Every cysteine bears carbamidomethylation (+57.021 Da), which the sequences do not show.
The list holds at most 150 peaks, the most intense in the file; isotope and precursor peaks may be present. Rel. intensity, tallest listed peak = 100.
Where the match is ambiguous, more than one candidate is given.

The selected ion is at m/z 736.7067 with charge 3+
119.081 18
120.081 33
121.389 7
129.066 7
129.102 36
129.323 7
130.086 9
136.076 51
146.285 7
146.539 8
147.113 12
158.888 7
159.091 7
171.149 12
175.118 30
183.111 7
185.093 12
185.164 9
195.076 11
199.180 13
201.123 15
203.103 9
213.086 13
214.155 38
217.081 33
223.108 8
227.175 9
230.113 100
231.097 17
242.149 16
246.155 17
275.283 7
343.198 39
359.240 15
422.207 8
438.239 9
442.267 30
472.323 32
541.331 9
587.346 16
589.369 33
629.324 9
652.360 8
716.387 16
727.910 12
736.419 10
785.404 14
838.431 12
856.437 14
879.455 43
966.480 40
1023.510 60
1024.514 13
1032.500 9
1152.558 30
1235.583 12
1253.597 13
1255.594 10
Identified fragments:
175.118	y1
246.155	y2
359.240	y3
472.323	y4
587.346	y5
716.387	y6
879.455	y7
966.480	y8
1023.510	y9
1152.558	y10
1253.597	y11
230.113	b2
343.198	b3
442.267	b4
541.331	b5
785.404	b7
856.437	b8
1235.583	y11-H2O
213.086	b2-NH3
652.360	b6-H2O
838.431	b8-H2O
183.111	internal-VT-H2O
199.180	internal-LL-CO
201.123	internal-VT
203.103	internal-TE-CO
214.155	internal-QI-CO
227.175	internal-LL
231.097	internal-TE
242.149	internal-QI
136.076	imm Y
1024.514	y9 isotope
Assignment: TQIVVEDAVTEGSYEDLLAR (high, 99%)
PTMs: none
Chemical formula: C95H154N24O36
Calculated mass: 2207.0958 Da
Error: +1.1 ppm
Cleavages seen: 17 of 19
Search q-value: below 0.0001
Protein: ADF-H domain-containing protein (TRIADDRAFT_57086, B3S0K8)
Protein positions: 36-55
Stretches of unproven order: T1-Q2, E6-D7

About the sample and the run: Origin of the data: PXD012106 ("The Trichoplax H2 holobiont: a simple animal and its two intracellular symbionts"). This sample is of Trichoplax sp. H2 origin. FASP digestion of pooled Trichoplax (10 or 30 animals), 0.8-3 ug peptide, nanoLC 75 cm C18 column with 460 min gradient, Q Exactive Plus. Experimental condition: material: whole animals. Peptides were produced with trypsin as the protease. Dissociation method: HCD.